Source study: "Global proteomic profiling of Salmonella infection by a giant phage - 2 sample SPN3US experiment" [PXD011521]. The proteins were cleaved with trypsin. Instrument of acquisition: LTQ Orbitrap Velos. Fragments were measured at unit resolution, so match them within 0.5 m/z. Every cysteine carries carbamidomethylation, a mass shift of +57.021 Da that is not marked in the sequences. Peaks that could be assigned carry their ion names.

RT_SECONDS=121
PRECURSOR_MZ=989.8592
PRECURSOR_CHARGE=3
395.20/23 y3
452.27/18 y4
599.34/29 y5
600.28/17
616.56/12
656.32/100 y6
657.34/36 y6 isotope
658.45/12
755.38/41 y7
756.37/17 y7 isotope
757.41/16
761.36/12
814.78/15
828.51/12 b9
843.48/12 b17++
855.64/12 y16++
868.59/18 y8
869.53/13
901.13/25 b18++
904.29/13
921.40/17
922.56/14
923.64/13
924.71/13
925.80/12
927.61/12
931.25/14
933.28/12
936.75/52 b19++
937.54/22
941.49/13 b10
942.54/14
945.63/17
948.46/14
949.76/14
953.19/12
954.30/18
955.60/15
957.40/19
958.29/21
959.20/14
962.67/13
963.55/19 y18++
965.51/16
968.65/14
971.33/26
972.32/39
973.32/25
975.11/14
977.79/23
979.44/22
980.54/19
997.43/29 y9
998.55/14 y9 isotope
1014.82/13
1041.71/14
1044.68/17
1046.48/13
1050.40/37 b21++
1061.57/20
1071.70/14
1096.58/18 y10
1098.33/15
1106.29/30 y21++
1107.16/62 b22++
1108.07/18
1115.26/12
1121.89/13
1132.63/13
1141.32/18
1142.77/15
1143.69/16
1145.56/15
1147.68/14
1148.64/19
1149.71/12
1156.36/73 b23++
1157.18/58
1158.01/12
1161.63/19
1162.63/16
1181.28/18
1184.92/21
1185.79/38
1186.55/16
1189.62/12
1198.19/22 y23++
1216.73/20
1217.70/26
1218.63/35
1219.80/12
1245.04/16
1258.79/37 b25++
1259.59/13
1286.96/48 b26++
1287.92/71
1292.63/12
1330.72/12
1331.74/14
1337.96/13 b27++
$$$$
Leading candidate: AALESTLAAITESLKEGDAVQ(deam)LVGFGTFK
Match confidence: highly likely
Modifications: deamidation on Q21; Theoretical neutral mass: 2966.5488 Da; Mass error: +2.3 ppm; Intensity explained: 38%; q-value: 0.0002; Measured neutral mass: 2966.556 Da; Order not fixed by the main ion series: A1-T6, L7-A8, E12-S13, L14-G17, F28-K29